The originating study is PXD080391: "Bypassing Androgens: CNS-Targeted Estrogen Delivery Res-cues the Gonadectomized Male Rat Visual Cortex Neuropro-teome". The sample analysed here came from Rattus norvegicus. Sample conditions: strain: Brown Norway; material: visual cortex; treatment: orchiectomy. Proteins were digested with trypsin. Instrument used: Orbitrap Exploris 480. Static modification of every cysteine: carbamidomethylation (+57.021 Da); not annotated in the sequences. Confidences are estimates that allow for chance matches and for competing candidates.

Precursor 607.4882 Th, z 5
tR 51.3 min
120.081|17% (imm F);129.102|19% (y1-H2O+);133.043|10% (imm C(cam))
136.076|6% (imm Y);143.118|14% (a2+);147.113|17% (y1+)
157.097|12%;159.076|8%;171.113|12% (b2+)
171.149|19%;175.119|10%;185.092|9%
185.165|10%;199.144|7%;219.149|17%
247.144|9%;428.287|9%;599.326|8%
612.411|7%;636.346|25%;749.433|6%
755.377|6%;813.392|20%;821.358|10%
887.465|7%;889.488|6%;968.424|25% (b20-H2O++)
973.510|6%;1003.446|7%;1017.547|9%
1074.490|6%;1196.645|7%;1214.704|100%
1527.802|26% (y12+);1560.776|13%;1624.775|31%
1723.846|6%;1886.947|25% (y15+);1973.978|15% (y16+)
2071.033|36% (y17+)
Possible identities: {"VASASGGSCDAPSPFN(deam)HRPGRPYCPFIK": "55%", "something else": "45%"}
Neutral mass: 3032.405 Da